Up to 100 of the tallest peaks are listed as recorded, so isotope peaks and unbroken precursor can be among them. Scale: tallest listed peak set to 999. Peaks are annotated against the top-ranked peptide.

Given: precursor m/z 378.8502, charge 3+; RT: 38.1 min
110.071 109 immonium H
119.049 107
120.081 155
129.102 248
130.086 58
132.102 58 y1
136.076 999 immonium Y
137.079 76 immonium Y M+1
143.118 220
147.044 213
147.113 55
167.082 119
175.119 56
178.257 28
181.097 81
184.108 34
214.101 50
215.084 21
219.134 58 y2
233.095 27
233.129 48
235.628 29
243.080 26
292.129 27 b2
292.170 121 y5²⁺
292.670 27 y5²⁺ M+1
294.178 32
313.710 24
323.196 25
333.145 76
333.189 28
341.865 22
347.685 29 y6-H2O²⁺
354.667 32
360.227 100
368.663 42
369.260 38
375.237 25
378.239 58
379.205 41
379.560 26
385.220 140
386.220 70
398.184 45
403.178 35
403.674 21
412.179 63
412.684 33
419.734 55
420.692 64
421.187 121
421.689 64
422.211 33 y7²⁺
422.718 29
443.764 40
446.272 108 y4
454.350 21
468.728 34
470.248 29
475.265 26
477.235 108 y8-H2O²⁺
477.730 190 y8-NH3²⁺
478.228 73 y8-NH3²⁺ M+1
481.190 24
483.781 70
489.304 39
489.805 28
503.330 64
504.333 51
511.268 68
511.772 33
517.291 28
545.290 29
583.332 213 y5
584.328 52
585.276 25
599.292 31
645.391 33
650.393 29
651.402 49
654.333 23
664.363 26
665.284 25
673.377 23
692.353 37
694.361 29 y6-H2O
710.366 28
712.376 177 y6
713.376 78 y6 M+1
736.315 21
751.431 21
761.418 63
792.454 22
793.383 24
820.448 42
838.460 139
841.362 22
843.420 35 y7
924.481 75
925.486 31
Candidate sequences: {"YQMEHRASL": 0.99}
Molecular formula: C48H75N15O15S
Error: -0.0 ppm
Explained intensity: 37%
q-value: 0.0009
Precursor neutral mass: 1133.529 Da

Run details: This sample is of Homo sapiens origin. Sample conditions: clinical group: acute myeloid leukemia; extract: HLA-bound peptides (immunoprecipitation). These peptides were analyzed without prior protease digestion. Fragment ions were generated by HCD.